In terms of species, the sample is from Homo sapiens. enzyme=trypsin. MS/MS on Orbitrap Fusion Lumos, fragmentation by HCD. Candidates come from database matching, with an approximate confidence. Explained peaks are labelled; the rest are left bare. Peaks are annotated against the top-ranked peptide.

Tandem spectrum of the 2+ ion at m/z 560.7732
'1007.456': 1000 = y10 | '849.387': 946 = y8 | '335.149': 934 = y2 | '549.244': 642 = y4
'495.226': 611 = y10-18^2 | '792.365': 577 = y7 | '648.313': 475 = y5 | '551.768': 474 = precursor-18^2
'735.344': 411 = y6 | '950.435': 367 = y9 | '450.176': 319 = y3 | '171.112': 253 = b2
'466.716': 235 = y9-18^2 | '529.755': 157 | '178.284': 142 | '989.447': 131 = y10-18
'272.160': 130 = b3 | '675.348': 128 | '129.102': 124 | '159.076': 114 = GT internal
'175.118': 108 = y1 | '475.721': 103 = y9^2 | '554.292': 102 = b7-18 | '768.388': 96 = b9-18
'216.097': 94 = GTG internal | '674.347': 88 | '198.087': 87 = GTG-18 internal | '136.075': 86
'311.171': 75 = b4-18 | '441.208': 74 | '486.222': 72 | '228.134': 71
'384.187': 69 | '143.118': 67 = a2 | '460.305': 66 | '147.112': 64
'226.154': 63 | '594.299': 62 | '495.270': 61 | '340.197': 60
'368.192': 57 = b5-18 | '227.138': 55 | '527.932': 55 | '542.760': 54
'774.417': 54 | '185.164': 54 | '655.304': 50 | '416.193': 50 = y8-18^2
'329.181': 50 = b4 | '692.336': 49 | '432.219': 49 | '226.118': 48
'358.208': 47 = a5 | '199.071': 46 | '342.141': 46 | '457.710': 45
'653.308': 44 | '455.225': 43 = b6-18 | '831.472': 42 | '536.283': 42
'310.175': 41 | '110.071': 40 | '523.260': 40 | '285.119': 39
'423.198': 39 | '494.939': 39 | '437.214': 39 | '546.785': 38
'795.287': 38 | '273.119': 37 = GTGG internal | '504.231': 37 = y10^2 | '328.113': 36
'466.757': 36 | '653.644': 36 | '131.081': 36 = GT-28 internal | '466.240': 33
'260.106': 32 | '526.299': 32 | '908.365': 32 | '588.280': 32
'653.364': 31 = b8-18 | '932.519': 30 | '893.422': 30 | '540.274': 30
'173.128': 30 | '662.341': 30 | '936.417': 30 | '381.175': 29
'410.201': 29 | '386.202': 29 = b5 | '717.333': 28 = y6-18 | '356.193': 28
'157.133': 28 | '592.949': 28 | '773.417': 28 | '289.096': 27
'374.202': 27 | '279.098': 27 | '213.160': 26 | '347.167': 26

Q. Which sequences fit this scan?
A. IGTGGSVVDC(+57.02)R [confident]

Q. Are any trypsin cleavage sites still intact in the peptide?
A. Zero.

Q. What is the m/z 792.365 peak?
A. m/z 792.365 = y7; the last 7 residues (GSVVDCR), charge 1+.

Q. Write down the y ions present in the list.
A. y1, y2, y3, y4, y5, y6, y7, y8, y9 and y10.